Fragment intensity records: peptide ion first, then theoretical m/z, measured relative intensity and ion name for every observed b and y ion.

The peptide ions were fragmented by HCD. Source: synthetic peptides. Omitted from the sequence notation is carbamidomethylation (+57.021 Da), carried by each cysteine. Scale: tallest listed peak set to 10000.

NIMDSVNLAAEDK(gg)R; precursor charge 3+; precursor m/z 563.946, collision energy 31
(175.12 1000) y1; (209.13 200) y2 2+; (228.13 3501) b2; (331.17 200) y4 2+; (359.17 500) b3; (366.69 400) y5 2+
(402.20 300) y6 2+; (417.26 3301) y2; (458.75 100) y7 2+; (474.20 300) b4; (515.77 300) y8 2+; (532.28 1700) y3
(561.23 500) b5; (565.30 200) y9 2+; (608.82 400) y10 2+; (660.30 1200) b6; (661.33 3799) y4; (666.33 600) y11 2+
(731.85 1200) y12 2+; (732.36 10000) y5; (774.35 1300) b7; (803.40 8901) y6; (887.43 300) b8; (916.48 1899) y7
(1030.53 3101) y8; (1129.60 200) y9; (1216.63 200) y10

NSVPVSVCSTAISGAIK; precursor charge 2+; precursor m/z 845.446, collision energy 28
(147.11 200) y1; (202.08 1700) b2; (260.20 100) y2; (301.15 3601) b3; (388.26 200) y4; (398.20 200) b4
(475.29 700) y5; (497.27 100) b5; (504.26 100) y10 2+; (588.37 300) y6; (659.41 400) y7; (683.37 100) b7
(695.37 10000) y14 2+; (744.91 1000) y15 2+; (760.46 300) y8; (847.49 700) y9; (1007.52 2400) y10; (1106.59 900) y11
(1193.62 3201) y12; (1292.69 400) y13; (1389.74 8701) y14

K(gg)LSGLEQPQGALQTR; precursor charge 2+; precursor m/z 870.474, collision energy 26
(356.23 300) b2; (404.23 100) y3; (443.26 200) b3; (517.31 100) y4; (613.37 200) b5; (645.37 200) y6
(742.41 300) b6; (870.48 10000) y8; (998.54 300) y9; (1127.58 300) y10; (1297.69 200) y12; (1384.72 500) y13

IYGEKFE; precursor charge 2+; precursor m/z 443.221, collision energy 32
(148.06 800) y1; (277.15 1100) b2; (295.13 2000) y2; (386.68 500) y6 2+; (423.22 7100) y3; (552.27 1300) y4
(609.29 10000) y5; (772.35 6699) y6

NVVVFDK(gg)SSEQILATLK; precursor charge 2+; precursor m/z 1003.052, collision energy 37
(147.11 1400) y1; (214.12 10000) b2; (260.20 1100) y2; (313.19 6899) b3; (361.24 1300) y3; (412.26 800) b4
(432.28 1899) y4; (545.37 1300) y5; (658.45 700) y6; (786.51 600) y7; (915.55 500) y8; (1002.58 1801) y9
(1089.61 2000) y10; (1446.78 500) y12; (1593.85 900) y13

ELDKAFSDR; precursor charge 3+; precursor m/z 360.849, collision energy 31
(175.12 6401) y1; (189.09 300) y3 2+; (262.63 200) y4 2+; (290.15 1700) y2; (298.15 100) y5 2+; (362.19 800) y6 2+
(377.18 10000) y3; (419.71 1000) y7 2+; (476.25 100) y8 2+; (524.25 3999) y4; (595.28 4500) y5; (723.38 200) y6

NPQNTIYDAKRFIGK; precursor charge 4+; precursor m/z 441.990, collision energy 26
(147.11 300) y1; (204.13 300) y2; (212.10 100) b2; (273.84 700) y7 3+; (340.16 300) b3; (366.54 1100) y9 3+
(404.24 200) y10 3+; (410.26 1400) y7 2+; (437.92 100) y11 3+; (454.20 300) b4; (467.78 1899) y8 2+; (475.93 200) y12 3+
(549.31 10000) y9 2+; (550.97 1100) y14 3+; (555.25 1899) b5; (605.85 800) y10 2+; (656.37 100) y11 2+; (668.34 100) b6

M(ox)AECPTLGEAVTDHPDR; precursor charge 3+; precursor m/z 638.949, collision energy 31
(175.12 2000) y1; (219.08 8301) b2; (262.63 1100) y4 2+; (290.15 300) y2; (320.15 200) y5 2+; (348.12 6401) b3
(370.67 1300) y6 2+; (387.20 4900) y3; (420.20 1000) y7 2+; (455.72 1300) y8 2+; (508.15 1700) b4; (520.24 500) y9 2+
(524.26 8301) y4; (548.75 3201) y10 2+; (605.30 2100) y11 2+; (639.28 2300) y5; (655.82 1600) y12 2+; (704.35 10000) y13 2+
(706.25 400) b6; (740.33 5601) y6; (784.36 3101) y14 2+; (819.34 400) b7; (839.40 2800) y7; (848.88 700) y15 2+
(876.36 300) b8; (910.44 2600) y8; (1005.40 200) b9; (1039.48 1000) y9; (1076.44 200) b10; (1096.50 4500) y10
(1209.59 1400) y11; (1310.63 600) y12; (1407.69 600) y13

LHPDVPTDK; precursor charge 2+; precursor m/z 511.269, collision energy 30
(147.11 900) y1; (251.15 8799) b2; (262.14 300) y2; (363.19 200) y3; (386.20 400) y7 2+; (454.73 1400) y8 2+
(460.24 3301) y4; (559.31 1801) y5; (562.30 300) b5; (674.34 500) y6; (771.39 10000) y7